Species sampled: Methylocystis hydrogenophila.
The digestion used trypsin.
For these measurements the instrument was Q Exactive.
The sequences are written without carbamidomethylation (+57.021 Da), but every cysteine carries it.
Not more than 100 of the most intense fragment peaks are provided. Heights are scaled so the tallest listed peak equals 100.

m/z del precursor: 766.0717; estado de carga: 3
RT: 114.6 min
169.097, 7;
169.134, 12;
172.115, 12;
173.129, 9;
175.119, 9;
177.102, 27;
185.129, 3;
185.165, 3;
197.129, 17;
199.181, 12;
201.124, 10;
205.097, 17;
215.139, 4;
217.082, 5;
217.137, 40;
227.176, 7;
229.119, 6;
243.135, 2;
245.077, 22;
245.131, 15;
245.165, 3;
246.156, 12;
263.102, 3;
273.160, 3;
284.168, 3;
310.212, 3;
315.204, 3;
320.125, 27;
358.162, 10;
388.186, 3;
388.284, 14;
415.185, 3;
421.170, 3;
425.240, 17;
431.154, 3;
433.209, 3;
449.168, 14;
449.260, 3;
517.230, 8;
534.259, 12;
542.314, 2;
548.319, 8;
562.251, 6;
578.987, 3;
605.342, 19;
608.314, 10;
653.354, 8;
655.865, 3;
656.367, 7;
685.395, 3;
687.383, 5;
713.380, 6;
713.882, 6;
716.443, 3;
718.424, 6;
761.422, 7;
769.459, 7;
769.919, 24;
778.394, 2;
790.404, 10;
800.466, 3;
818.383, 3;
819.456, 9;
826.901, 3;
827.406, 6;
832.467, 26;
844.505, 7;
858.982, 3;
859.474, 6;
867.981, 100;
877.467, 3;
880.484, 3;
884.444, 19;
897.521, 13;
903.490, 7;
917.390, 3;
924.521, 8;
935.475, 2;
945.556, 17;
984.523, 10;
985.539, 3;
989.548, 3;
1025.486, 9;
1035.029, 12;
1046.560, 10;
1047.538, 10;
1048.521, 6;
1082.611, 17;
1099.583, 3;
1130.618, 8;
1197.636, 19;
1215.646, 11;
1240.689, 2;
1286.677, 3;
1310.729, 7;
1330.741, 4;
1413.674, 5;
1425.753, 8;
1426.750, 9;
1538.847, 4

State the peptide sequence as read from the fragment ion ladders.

The precursor, m/z 766.0717 with charge state 3+, has neutral mass 2295.193 Da.

The y ions, taken from the C-terminus, build up from water plus a proton (19.018):
y1 175.119: +156.101 = R
y 548.319: +373.200 = residues left unassigned
y 605.342: +57.023 = G
y 718.424: +113.082 = L/I
y 832.467: +114.043 = N
y 945.556: +113.089 = L/I
y 1082.611: +137.055 = H
y 1197.636: +115.025 = D
y 1310.729: +113.093 = L/I
y 1425.753: +115.024 = D
y 1538.847: +113.094 = L/I
Last y -> MH+ (whole peptide): 757.35 = residues left unassigned

b series (read from the N-terminus; start 1.007, a proton):
b2 205.097: +204.090 = a gap, perhaps F + G
b3 320.125: +115.028 = D
b4 449.168: +129.043 = E
b5 562.251: +113.083 = L/I

Given the precursor mass, the b ion at 562.251 and the y ion at 1538.847 break bonds that are 196.11 apart: a gap, perhaps P + V

So far the sequence reads {204.090}DEL{196.11}LDLDHLNLG{373.200}R, with masses in place of the unread parts. L is written for L/I.

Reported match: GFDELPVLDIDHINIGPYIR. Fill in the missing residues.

GF weighs 204.090, for the gap of 204.090.
PV weighs 196.121, for the gap of 196.11.
PYI weighs 373.200, for the gap of 373.200.
Calculated mass 2295.190 Da; observed 2295.193 Da.

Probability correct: 99%
What each peak is:
mz,ion
169.134,internal PV-CO
175.119,y1
177.102,a2
197.129,internal PV
201.124,internal LD-CO
205.097,b2
215.139,internal EL-CO
217.082,internal DE-CO
229.119,internal LD
243.135,internal EL
245.077,internal DE
263.102,internal FD
310.212,internal LPV
320.125,b3
358.162,internal DEL
421.170,a4
425.240,internal PVLD
431.154,b4-H2O
449.168,b4
534.259,a5
548.319,y4
562.251,b5
605.342,y5
653.354,internal PVLDID
655.865,y11++
713.380,y12++
713.882,y12++ isotope
718.424,y6
769.919,y13++
819.456,y14++
832.467,y7
858.982,y15-H2O++
859.474,y15-NH3++
867.981,y15++
924.521,y16++
945.556,y8
1046.560,y18++
1082.611,y9
1197.636,y10
1310.729,y11
1425.753,y12
1426.750,y12 isotope
1538.847,y13